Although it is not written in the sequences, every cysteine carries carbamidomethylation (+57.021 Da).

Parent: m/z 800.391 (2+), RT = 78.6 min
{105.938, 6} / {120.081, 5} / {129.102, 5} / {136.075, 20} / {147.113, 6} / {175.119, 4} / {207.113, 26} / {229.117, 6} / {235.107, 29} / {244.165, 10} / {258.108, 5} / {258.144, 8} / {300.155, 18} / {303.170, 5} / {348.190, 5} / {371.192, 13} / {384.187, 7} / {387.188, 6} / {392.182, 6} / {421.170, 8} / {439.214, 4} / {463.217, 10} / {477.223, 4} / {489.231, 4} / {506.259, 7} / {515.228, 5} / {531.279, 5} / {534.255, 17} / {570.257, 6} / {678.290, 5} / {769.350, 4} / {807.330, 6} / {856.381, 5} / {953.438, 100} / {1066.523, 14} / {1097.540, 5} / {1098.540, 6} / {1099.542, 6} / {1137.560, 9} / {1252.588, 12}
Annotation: 147.113 is y1 +K, 439.214 is y3 +YE, 570.257 is y4 +M, 769.350 is y6 +AQ, 856.381 is y7 +S, 953.438 is y8 +P, 477.223 is y8^2, 1066.523 is y9 +L, 1137.560 is y10 +A, 1252.588 is y11 +D, 235.107 is b2 +AY, 348.190 is b3 +L, 463.217 is b4 +D, 534.255 is b5 +A, 129.102 is y1-H2O, 258.144 is y2-H2O, 207.113 is a2, 506.259 is a5, 229.117 is internal LD, 300.155 is internal LDA, 384.187 is internal PSAQ, 392.182 is internal YLD, 515.228 is internal PSAQM, 678.290 is internal PSAQMY, 136.075 is Y immonium
Possible peptides: {"AYLDALPSAQMYEK": "secure"}
Mods: none; Chemical formula: C72H110N16O23S; Species: Marchantia polymorpha; Measured neutral mass: 1598.767 Da; Residues whose order the peaks leave open: A1-Y2, A9-Q10, Y12-E13

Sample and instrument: Derived from Marchantia polymorpha. Sample details: run type: fraction series; material: thallus with rhizoids; pooled conditions: Tak-1, Tak-2, Mpfer-1, Mpmri-1; extract: strong cation exchange fractionation; fraction: SCX fraction 5. Protease used: trypsin. Spectra from Q Exactive Plus, fragmentation method HCD.